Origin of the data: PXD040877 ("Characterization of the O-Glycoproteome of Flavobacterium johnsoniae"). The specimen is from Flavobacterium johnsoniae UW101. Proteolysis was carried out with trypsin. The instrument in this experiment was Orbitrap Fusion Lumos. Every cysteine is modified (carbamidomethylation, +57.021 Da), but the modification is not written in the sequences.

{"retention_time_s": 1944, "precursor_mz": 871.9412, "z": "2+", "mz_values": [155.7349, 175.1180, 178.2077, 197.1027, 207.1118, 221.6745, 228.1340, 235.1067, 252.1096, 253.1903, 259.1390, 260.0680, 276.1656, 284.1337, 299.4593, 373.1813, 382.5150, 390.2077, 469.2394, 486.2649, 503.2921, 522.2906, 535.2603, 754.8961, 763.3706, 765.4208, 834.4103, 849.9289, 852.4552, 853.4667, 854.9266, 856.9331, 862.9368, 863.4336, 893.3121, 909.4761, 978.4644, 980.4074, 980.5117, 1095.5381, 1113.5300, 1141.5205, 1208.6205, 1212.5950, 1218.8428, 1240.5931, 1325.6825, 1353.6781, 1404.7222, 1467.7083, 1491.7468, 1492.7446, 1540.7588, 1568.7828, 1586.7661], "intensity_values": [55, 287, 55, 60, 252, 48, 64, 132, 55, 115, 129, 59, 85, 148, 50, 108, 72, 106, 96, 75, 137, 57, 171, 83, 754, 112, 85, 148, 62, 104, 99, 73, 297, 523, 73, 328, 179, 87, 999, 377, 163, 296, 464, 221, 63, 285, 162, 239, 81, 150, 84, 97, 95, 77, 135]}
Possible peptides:
1) AYSGRLDAGSYVLNTR 0.99
Modifications: none; Chemical formula: C75H119N23O25; Mass error: -4.0 ppm; Matched intensity: 81%; Bonds covered: 12 of 15; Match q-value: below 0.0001; Species: Flavobacterium johnsoniae; Observed mass: 1741.868 Da; Residues the ladder does not order: A1-Y2, S3-R5
Ion assignments:
175.1180 → y1+
276.1656 → y2+
390.2077 → y3+
503.2921 → y4+
765.4208 → y6+
852.4552 → y7+
909.4761 → y8+
980.5117 → y9+
1095.5381 → y10+
1208.6205 → y11+
754.8961 → y14++
235.1067 → b2+
535.2603 → b5+
763.3706 → b7+
834.4103 → b8+
978.4644 → b10+
1141.5205 → b11+
1240.5931 → b12+
1353.6781 → b13+
1467.7083 → b14+
259.1390 → y2-NH3+
373.1813 → y3-NH3+
486.2649 → y4-NH3+
1404.7222 → y13-NH3+
1491.7468 → y14-NH3+
207.1118 → a2+
1113.5300 → a11+
1212.5950 → a12+
1325.6825 → a13+
862.9368 → precursor-H2O++
863.4336 → precursor-NH3++
228.1340 → int LN
1492.7446 → y14-NH3+ isotope